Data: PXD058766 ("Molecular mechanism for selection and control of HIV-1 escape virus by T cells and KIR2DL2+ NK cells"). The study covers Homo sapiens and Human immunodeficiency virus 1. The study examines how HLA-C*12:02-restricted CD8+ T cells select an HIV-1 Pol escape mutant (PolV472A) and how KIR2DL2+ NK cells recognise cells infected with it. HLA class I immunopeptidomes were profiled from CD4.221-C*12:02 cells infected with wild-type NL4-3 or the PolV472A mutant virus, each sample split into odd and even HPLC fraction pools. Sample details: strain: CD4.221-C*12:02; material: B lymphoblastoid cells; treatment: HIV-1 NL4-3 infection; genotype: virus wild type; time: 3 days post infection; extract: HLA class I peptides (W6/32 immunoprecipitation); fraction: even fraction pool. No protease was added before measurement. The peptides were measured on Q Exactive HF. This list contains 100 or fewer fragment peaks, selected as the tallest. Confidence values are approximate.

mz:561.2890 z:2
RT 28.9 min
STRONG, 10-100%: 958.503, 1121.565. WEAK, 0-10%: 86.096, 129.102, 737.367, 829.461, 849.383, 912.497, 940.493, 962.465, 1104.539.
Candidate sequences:
- AAIERRNEY: 90%
Mods: none
Bond coverage: 2 of 8
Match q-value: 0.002
Protein match: Ninein (NIN, Q8N4C6)
Organism: Homo sapiens
Precursor neutral mass: 1120.563 Da
Stretches of unproven order: A1-E4, R5-E8
Annotated peaks: 737.367: y5 | 940.493: b8 | 849.383: y6-NH3 | 962.465: y7-NH3 | 912.497: a8 | 1121.565: prec | 86.096: imm. L/I